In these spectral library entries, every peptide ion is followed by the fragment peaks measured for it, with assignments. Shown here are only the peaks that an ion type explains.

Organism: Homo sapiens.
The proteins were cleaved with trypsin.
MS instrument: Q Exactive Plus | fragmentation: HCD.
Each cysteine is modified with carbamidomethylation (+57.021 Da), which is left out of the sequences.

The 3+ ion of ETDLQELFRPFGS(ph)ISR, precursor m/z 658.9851
101.071 <11> immonium Q
102.055 <23> a1
112.087 <7> immonium R-NH3
120.081 <27> immonium F
158.092 <7> y1-NH3
175.119 <33> y1
183.113 <7> internal-IS-H2O
201.123 <20> internal-IS
203.102 <11> a2
213.087 <15> b2-H2O
217.082 <7> internal-TD
229.118 <8> internal-DL
231.098 <9> b2
240.097 <4> internal-QE-H2O
242.150 <9> internal-LQ
245.125 <8> y2-NH3
258.108 <17> internal-QE
262.151 <8> y2
328.114 <18> b3-H2O
346.125 <6> b3
375.233 <10> y3
441.197 <9> b4-H2O
451.253 <14> y8-H3PO4++
500.243 <10> y8++
501.277 <9> y5-H3PO4
524.788 <40> y9-H3PO4++
546.300 <6> internal-ELFR
581.331 <52> y10-H3PO4++
645.851 <94> y11-H3PO4++
709.880 <100> y12-H3PO4++
745.401 <36> y7-H3PO4
766.425 <32> y13-H3PO4++
815.417 <7> y13++
823.935 <55> y14-H3PO4++
874.453 <11> y15-H3PO4++
Est. probability: 99%